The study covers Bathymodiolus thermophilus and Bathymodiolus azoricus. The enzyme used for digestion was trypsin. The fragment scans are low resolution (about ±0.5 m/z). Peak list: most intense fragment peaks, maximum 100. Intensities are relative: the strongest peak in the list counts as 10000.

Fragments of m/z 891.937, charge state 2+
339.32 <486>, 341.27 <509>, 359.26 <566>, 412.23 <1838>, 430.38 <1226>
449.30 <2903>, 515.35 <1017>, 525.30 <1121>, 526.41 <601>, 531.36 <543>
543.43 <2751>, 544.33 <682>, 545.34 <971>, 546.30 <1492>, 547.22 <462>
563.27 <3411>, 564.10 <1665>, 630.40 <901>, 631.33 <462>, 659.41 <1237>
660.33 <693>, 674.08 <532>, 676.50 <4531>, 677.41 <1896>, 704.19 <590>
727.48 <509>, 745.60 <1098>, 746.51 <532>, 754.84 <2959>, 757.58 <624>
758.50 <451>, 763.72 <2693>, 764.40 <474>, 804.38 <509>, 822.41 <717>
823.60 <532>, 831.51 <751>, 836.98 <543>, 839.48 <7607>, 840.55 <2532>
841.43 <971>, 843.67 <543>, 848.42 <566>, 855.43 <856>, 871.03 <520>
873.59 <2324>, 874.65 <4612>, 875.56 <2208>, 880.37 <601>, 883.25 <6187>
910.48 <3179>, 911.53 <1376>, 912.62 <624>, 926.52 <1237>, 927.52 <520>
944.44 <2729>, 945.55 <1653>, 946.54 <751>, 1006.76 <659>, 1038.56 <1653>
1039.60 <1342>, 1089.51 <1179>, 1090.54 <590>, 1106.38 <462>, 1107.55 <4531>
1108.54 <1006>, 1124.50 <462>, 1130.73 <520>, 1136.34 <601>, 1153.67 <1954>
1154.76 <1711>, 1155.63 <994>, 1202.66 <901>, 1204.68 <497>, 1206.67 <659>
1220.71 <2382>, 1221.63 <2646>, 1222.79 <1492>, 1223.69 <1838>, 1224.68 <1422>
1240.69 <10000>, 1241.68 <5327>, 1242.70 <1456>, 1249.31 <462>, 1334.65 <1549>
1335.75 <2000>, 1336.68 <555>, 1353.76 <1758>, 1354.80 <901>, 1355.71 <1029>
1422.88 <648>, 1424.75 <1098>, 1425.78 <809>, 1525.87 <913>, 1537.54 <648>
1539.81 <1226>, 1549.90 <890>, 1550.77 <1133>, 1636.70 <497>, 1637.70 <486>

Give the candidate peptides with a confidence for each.
AWTAISDQAYLNSQSK (99%)

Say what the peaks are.
b3-H2O (341.27); b3 (359.26); b4-H2O (412.23); b4 (430.38); y4 (449.30); a5 (515.35); b5-H2O (525.30); b5 (543.43); b5 13C (544.33); y5-H2O (545.34); y5-NH3 (546.30); y5-NH3 13C (547.22); y5 (563.27); y5 13C (564.10); b6 (630.40); b6 13C (631.33); y6-NH3 (659.41); y6-NH3 13C (660.33); y6 (676.50); y6 13C (677.41); b7-H2O (727.48); y14++ (763.72); y7-NH3 (822.41); y7 (839.48); y7 13C (840.55); b8-H2O (855.43); b8 (873.59); parent-H2O++ (883.25); y8 (910.48); y8 13C (911.53); b9-H2O (926.52); b9 (944.44); b9 13C (945.55); y9 (1038.56); y9 13C (1039.60); b10-H2O (1089.51); b10 (1107.55); b10 13C (1108.54); y10 (1153.67); y10 13C (1154.76); b11-H2O (1202.66); b11 (1220.71); y11-NH3 (1223.69); y11-NH3 13C (1224.68); y11 (1240.69); y11 13C (1241.68); b12 (1334.65); y12-H2O (1335.75); y12 (1353.76); y12 13C (1354.80); y13 (1424.75); y13 13C (1425.78); y14 (1525.87); b14 (1549.90)

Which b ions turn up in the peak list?
b3, b4, b5, b6, b8, b9, b10, b11, b12 and b14.

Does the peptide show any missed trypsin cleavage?
The peptide contains none.

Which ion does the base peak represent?
What appears at m/z 1240.69 is y11, namely the last 11 residues (SDQAYLNSQSK), charge 1+.